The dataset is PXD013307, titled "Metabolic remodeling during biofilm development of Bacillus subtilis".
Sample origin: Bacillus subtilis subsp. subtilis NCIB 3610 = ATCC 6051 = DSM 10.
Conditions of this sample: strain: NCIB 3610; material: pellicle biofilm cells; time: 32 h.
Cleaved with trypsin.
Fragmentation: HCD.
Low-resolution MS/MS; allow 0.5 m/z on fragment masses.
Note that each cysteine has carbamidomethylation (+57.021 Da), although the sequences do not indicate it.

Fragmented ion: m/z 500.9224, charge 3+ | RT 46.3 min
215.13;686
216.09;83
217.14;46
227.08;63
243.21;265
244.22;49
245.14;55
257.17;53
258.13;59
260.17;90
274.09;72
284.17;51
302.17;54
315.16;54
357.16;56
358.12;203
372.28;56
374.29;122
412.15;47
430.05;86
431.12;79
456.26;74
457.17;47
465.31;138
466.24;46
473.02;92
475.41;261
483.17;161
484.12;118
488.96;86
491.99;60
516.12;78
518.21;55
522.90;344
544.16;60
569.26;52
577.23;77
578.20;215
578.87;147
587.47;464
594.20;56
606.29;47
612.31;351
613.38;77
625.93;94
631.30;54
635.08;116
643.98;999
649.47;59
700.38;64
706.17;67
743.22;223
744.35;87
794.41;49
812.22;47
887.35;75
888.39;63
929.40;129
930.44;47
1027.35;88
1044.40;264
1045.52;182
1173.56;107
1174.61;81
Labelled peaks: b2 = 215.13, y2-17 = 243.21, y2 = 260.17, y3-17 = 357.16, y6^2 = 372.28, y3 = 374.29, y7^2 = 465.31, y4 = 475.41, y8^2 = 522.90, y9-18^2 = 578.20, y9^2 = 587.47, y5 = 612.31, y5 13C = 613.38, y10^2 = 643.98, y11^2 = 700.38, y6 = 743.22, y6 13C = 744.35, y7 = 929.40, y7 13C = 930.44, y8-17 = 1027.35, y8 = 1044.40, y8 13C = 1045.52, y9 = 1173.56, y9 13C = 1174.61
Suggested sequence: TIIEDWMHTNLK
Confidence: 0.99
Mods: none; Chemical formula: C67H105N17O20S; Monoisotopic mass: 1499.7442 Da; Error: +0.7 ppm; Intensity explained: 65%; From protein: Uncharacterized HTH-type transcriptional regulator YraN (yraN, O07906); Residues whose order the peaks leave open: L11-K12